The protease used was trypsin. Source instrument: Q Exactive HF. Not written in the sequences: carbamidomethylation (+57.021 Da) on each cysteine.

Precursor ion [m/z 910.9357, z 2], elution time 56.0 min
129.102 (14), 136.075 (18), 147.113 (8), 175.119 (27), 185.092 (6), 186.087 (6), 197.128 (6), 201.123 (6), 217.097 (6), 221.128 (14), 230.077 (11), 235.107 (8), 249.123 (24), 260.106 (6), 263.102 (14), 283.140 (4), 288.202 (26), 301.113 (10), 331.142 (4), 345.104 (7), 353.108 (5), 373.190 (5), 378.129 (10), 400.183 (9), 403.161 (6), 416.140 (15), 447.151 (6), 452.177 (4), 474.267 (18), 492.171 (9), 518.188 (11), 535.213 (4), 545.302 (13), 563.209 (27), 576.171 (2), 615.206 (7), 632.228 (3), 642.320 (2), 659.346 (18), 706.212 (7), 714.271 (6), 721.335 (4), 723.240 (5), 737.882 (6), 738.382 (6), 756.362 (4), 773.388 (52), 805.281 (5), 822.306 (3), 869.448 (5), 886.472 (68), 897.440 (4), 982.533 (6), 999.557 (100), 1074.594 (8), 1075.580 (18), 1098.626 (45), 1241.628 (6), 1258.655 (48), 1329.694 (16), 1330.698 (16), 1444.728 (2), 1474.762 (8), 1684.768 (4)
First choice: FDDNACVLLNNAGELR, probability 99%
Mods: only the fixed ones
Precursor mass error: +2.5 ppm
Bonds covered: 13 of 15
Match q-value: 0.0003
Observed mass: 1819.857 Da
Peak assignments: y1 = 175.12; internal NA = 186.09; internal DN = 230.08; a2 = 235.11; internal CV = 260.11; b2 = 263.10; y2 = 288.20; internal DNA = 301.11; internal ACV = 331.14; internal DDN = 345.10; internal CVL = 373.19; b3 = 378.13; internal DDNA = 416.14; y4 = 474.27; b4 = 492.17; a5 = 535.21; y5 = 545.30; b5 = 563.21; y6-NH3 = 642.32; y6 = 659.35; b6-NH3 = 706.21; b6 = 723.24; y7-NH3 = 756.36; y7 = 773.39; b7-NH3 = 805.28; b7 = 822.31; y8-NH3 = 869.45; y8 = 886.47; y9-NH3 = 982.53; y9 = 999.56; y10 = 1098.63; y11-NH3 = 1241.63; y11 = 1258.66; y12 = 1329.69; y12 iso1 = 1330.70